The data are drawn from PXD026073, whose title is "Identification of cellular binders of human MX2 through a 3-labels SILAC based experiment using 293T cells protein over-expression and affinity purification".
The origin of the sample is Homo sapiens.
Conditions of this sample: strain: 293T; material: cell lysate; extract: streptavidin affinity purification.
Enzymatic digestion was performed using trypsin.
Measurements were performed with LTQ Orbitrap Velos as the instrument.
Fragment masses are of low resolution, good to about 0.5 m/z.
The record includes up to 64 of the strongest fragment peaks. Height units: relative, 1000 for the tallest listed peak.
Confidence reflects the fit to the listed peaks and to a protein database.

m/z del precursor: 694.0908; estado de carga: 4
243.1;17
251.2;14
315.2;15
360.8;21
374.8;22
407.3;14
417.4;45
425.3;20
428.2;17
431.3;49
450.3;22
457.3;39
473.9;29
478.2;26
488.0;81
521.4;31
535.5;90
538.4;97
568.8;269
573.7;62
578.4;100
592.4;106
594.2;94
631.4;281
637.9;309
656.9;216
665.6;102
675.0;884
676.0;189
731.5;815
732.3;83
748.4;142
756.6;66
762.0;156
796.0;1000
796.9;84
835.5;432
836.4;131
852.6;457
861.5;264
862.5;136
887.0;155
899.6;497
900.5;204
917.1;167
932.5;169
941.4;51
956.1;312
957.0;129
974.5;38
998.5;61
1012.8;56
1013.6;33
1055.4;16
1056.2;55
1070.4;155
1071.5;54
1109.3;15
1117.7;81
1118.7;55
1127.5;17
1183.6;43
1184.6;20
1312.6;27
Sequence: GKVSYQDYEIEISDASEVEKEINK
Probability: 99%
PTMs: none
Chemical formula: C120H189N29O46
Calculated mass: 2772.3341 Da
Precursor mass error: -0.0 ppm
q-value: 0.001
Source protein: Interferon-induced GTP-binding protein Mx1 (MX1, P20591)
Residues: 122-145
Residues the ladder does not order: G1-Q6, D7-Y8, S13-D14, S16-E19, K20-K24
Fragment annotation:
450.3,y12^3+
488.0,y13^3+
535.5,b5 or b9^2+
538.4,y9^2+
568.8,y15^3+
573.7,y10^2+
592.4,b10^2+
631.4,y5
656.9,b11^2+
675.0,y12^2+
731.5,y13^2+
796.0,y14^2+
852.6,y15^2+
917.1,y16^2+
941.4,b8
1056.2,y18^2+
1070.4,b9
1071.5,b9 isotope
1183.6,b10
1184.6,b10 isotope
1312.6,b11